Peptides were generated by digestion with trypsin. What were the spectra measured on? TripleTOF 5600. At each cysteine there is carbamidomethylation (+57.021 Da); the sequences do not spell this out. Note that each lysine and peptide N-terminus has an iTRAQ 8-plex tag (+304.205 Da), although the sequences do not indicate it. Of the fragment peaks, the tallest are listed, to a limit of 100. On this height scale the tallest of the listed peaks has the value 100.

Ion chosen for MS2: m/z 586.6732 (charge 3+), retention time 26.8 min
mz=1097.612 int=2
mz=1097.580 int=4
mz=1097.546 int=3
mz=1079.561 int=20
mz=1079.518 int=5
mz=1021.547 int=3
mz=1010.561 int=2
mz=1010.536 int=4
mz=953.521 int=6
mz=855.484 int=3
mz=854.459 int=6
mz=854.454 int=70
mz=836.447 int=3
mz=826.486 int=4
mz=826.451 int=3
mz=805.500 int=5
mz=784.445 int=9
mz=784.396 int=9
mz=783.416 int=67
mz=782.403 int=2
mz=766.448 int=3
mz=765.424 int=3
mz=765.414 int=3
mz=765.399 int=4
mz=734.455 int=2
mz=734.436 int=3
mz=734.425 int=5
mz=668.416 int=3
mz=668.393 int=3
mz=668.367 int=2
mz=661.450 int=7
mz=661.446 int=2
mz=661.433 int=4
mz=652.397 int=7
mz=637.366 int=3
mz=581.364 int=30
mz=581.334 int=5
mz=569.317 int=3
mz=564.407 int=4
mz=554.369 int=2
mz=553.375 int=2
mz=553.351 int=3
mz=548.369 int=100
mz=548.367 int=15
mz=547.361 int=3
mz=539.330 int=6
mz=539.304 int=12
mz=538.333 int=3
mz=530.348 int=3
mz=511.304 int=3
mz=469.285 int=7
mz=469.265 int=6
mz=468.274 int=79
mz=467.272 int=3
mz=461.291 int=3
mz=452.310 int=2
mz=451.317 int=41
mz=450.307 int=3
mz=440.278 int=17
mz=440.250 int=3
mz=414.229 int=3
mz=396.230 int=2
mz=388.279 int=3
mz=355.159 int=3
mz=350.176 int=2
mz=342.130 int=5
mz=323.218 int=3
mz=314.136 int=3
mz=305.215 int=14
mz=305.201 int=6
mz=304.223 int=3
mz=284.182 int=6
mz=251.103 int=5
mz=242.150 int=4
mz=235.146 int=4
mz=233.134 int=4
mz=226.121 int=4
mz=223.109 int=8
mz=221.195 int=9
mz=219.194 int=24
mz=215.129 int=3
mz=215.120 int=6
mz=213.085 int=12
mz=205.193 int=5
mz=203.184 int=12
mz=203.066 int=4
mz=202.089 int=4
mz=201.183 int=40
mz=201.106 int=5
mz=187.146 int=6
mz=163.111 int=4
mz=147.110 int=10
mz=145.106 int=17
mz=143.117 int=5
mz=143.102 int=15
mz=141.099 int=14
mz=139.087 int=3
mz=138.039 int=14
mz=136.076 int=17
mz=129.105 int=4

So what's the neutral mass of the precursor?
(m/z − 1.00728) × 3 = 1756.998 Da.

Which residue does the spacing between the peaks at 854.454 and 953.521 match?
A gap of 99.067 fits valine (V), residue mass 99.068.

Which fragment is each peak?
y1 at 451.317, y2 at 548.369, y3 at 661.450, y5 at 805.500, b1 at 468.274, b2 at 581.364, b3 at 668.393, b4 at 783.416, b5 at 854.454, b6 at 953.521, b7 at 1010.536, b8 at 1097.580, y10-NH3^2 at 637.366, b4-H2O at 765.414, b5-H2O at 836.447, b8-H2O at 1079.561, a1 at 440.278, int. SD at 203.066, imm(Y) at 136.076

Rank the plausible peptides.
YISDAVGSLPK, probability 0.99

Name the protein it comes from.
Eukaryotic translation initiation factor 3 subunit F (Ahy_A10g049714, A0A444X2Q0), residues 234 to 244.

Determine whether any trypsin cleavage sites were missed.
None present.

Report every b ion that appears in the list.
b1, b2, b3, b4, b5, b6, b7 and b8.